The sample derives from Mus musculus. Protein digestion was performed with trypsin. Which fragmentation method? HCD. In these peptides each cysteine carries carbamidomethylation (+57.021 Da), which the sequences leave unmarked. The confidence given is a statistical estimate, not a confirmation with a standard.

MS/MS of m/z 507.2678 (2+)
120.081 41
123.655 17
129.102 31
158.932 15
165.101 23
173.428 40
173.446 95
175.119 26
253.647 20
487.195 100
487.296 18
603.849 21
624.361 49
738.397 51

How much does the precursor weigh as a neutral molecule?
Evaluating 2 × (m/z − 1.00728) gives 1012.521 Da.

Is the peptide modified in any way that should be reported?
Negative.

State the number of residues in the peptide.
8 residues in total.

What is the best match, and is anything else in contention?
FQNHQLAR
Match confidence: 99%

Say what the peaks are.
175.12 -> y1 | 487.30 -> y4 | 624.36 -> y5 | 738.40 -> y6 | 120.08 -> imm. F

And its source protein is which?
Alanine- and arginine-rich domain-containing protein (Aard, Q811W1), residues 121 to 128.

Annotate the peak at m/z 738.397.
The ion y6 accounts for m/z 738.397: the last 6 residues (NHQLAR), charge 1+.

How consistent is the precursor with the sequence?
The calculated value is m/z 507.2674, and the resulting error is +0.8 ppm.

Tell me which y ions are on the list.
y1, y4, y5 and y6.